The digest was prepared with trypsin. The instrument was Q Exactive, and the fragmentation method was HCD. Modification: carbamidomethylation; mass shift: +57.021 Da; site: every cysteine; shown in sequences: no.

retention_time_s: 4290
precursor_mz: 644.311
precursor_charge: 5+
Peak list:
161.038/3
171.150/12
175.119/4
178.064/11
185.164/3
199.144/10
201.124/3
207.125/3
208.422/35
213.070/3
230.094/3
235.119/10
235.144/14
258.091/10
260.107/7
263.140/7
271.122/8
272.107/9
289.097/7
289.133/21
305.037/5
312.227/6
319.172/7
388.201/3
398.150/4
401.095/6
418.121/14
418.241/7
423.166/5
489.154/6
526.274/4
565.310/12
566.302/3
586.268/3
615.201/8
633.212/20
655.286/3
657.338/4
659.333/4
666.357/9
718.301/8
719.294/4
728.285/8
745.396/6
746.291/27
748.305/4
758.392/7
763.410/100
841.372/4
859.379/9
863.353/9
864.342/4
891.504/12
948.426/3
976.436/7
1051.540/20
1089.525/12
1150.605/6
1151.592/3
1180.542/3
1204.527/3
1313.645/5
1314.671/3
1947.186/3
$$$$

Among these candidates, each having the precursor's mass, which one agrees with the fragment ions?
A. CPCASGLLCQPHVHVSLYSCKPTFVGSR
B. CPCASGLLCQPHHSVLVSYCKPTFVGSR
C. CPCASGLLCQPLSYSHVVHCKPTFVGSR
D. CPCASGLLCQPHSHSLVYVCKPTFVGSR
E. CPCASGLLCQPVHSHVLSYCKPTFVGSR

The answer is CPCASGLLCQPHSHSLVYVCKPTFVGSR, option D.

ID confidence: 99%
What each peak is: 175.119: y1 | 319.172: y3 | 418.241: y4 | 565.310: y5 | 666.357: y6 | 763.410: y7 | 891.504: y8 | 1051.540: y9 | 526.274: y9++ | 1150.605: y10 | 657.338: y11++ | 258.091: b2 | 418.121: b3 | 489.154: b4 | 633.212: b6 | 746.291: b7 | 859.379: b8 | 745.396: y7-H2O | 615.201: b6-H2O | 728.285: b7-H2O | 841.372: b8-H2O | 230.094: a2 | 718.301: a7 | 201.124: SL internal | 207.125: PH-CO internal | 235.119: PH internal | 235.144: VY-CO internal | 260.107: VC internal | 263.140: VY internal | 289.097: CQ internal | 289.133: CK internal | 388.201: VCK internal | 586.268: PCASGL internal